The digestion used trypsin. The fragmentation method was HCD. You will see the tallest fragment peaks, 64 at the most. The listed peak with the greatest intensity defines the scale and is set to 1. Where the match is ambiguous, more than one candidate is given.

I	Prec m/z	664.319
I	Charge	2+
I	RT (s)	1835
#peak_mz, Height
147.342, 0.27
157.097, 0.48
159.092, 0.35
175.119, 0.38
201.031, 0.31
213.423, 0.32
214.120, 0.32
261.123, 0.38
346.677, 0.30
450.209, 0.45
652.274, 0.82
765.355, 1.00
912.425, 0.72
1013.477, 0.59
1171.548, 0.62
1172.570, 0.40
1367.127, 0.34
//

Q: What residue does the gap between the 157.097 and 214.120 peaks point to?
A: The gap amounts to 57.023; the matching residue is glycine (G) at residue mass 57.021.

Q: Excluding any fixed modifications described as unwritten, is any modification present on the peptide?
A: No, none.

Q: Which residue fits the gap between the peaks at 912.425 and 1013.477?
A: The distance between the peaks is 101.052, which fits the residue mass of threonine (T), 101.048.

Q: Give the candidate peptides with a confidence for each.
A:
  GVGTTFLSDGSMR, 0.99

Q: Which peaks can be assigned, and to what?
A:
157.097 → b2
175.119 → y1
214.120 → b3
450.209 → y4
652.274 → y6
765.355 → y7
912.425 → y8
1013.477 → y9
1171.548 → y11